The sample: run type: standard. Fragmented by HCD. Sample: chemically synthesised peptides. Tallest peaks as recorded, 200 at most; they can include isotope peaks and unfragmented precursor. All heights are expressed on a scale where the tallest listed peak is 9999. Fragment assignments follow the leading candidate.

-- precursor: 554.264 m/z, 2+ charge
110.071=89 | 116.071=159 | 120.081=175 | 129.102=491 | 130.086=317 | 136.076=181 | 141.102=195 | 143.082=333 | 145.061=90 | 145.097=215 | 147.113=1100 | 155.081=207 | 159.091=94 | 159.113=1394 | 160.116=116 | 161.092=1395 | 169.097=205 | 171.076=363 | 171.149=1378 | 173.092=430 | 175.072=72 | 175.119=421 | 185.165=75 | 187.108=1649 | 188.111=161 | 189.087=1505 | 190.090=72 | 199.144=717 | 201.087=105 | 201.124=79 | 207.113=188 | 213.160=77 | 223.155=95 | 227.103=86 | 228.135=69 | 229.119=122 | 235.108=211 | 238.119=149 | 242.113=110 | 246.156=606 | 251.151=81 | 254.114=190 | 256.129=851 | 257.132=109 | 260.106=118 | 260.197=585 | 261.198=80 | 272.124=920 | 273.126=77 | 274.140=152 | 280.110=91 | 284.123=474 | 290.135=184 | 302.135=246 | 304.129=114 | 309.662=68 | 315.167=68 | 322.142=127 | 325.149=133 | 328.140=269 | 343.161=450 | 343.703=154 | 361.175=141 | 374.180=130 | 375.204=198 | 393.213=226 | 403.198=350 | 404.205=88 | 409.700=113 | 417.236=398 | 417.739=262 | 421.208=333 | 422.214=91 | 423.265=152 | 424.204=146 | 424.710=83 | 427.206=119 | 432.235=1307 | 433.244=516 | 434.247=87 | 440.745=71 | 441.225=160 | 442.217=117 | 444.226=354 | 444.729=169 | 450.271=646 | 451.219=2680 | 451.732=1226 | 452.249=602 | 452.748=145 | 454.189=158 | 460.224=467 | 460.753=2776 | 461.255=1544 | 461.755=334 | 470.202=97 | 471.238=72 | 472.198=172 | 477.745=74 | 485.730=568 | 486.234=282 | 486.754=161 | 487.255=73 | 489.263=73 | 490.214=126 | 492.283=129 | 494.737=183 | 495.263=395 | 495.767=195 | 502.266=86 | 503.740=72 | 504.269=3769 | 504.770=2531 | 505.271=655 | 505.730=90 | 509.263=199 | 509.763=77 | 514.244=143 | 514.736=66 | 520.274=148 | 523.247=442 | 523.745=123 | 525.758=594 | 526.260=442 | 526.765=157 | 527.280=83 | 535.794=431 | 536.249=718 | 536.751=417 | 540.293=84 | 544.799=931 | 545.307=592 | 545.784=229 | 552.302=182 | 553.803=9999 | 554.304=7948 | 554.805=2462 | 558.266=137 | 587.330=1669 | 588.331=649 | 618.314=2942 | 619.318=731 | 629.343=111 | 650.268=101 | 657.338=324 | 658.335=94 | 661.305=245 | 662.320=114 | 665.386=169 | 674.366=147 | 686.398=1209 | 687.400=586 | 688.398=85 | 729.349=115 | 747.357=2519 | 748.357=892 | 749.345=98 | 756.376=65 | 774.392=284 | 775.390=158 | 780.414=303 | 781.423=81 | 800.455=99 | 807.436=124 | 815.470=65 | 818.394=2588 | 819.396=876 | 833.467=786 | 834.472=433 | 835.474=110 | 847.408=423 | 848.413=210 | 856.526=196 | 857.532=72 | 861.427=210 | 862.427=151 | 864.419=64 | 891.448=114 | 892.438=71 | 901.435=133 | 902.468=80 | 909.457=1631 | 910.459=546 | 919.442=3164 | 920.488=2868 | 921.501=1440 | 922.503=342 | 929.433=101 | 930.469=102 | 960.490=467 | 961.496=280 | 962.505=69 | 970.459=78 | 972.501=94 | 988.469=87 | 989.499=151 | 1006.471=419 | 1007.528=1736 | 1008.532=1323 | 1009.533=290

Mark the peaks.
y7 at 919.442 | y4 at 618.314 | y7-H2O²⁺ at 451.219 | y6 at 818.394 | y5 at 747.357 | b2 at 189.087 | a2 at 161.092 | y3 at 432.235 | b3-H2O at 272.124 | y5 13C at 748.357 | y6 13C at 819.396 | y4 13C at 619.318 | y2 at 246.156 | internal TAE-H2O at 284.123 | y7²⁺ at 460.224 | b4-H2O at 343.161 | y1 at 175.119 | y8 at 1006.471 | b2-H2O at 171.076 | internal TAE at 302.135 | b3 at 290.135 | y8-H2O²⁺ at 494.737 | b4 at 361.175 | y7-H2O at 901.435 | y5²⁺ at 374.180 | b5 at 490.214 | y5-H2O at 729.349 | y6²⁺ at 409.700 | imm W at 159.091 | y8-H2O at 988.469 | b3-H2O 13C at 273.126 | y8²⁺ at 503.740 | b2 13C at 190.090 | y4²⁺ at 309.662

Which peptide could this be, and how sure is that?
TSTAEWWAR (almost certain, 99%)
Probable second peptide in the scan: VVEDIEYLK, charge 2, m/z 554.30; its peaks: y1 at 147.113 | b2 at 199.144 | y2 at 260.197 | y4 at 552.302 | y5 at 665.386 | y6 at 780.414 | y7 at 909.457